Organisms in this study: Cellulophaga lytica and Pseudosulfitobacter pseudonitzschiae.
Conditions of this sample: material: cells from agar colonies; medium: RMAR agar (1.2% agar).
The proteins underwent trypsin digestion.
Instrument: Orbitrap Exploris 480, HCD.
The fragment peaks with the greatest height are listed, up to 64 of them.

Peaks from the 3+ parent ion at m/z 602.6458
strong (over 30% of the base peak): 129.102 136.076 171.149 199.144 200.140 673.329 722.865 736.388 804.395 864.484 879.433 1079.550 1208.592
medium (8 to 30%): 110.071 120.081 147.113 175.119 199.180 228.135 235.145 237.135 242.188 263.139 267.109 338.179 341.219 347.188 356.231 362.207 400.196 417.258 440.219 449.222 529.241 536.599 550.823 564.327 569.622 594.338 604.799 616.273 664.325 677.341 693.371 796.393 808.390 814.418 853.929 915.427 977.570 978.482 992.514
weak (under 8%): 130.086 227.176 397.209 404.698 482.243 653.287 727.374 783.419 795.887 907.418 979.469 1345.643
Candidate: VVYVHESIADEFNKR, probability 99%
Molecular formula: C81H124N22O25 | Precursor mass error: +2.6 ppm | Intensity explained: 67% | Bonds covered: 13 of 14 | Taxon: Cellulophaga lytica | Precursor neutral mass: 1804.916 Da | Residues the ladder does not order: N13-K14
Peak labels:
y11++ 673.329
a2+ 171.149
y13++ 804.395
y7+ 879.433
y9+ 1079.550
b2+ 199.144
imm(Y) 136.076
y10+ 1208.592
y12++ 722.865
y14++ 853.929
y6+ 808.390
y13+++ 536.599
y5+ 693.371
imm(H) 110.071
y4+ 564.327
internal YVH 400.196
internal VY-CO 235.145
b3+ 362.207
y1+ 175.119
internal HE 267.109
y10++ 604.799
y8+ 992.514
internal YVHE 529.241
y14+++ 569.622
y3+ 417.258
y7++ 440.219
b7+ 814.418
y11-H2O++ 664.325
imm(F) 120.081
y5-H2O++ 338.179
internal VY 263.139
internal VH 237.135
b7-H2O+ 796.393
y5++ 347.188
y13-NH3++ 795.887
b6+ 727.374
y12+++ 482.243
y6++ 404.698
y11+ 1345.643